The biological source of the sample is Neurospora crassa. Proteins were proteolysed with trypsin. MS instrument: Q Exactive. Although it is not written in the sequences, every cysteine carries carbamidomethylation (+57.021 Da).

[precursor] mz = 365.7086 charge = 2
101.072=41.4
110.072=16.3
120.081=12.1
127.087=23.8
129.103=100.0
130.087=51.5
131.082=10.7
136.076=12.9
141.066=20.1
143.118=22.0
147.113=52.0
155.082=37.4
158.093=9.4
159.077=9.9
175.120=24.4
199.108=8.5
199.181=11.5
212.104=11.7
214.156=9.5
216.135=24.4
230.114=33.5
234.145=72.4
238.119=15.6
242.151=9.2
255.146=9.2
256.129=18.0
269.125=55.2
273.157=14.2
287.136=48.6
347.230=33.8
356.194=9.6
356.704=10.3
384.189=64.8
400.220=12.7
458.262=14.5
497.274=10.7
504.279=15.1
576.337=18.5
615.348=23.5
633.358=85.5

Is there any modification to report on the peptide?
No.

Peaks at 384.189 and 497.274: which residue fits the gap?
Difference 113.085, in line with leucine or isoleucine (L/I) (residue mass 113.084).

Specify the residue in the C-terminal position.
K (lysine).

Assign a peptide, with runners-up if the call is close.
PGTQISK (very high, 99%)

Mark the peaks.
immonium Q at 101.07; a2 at 127.09; y1-H2O at 129.10; y1-NH3 at 130.09; int. GT-CO at 131.08; int. GT-H2O at 141.07; y1 at 147.11; b2 at 155.08; int. GT at 159.08; int. TQ-H2O at 212.10; int. QI-CO at 214.16; y2-H2O at 216.14; int. TQ at 230.11; y2 at 234.15; b3-H2O at 238.12; int. QI at 242.15; b3 at 256.13; int. GTQ-H2O at 269.13; int. GTQ at 287.14; y3 at 347.23; a4 at 356.19; precursor-H2O²⁺ at 356.70; b4 at 384.19; int. GTQI at 400.22; y4-NH3 at 458.26; b5 at 497.27; y5 at 576.34; y6-H2O at 615.35; y6 at 633.36

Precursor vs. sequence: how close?
The theoretical m/z is 365.7083, which gives an error of +0.7 ppm.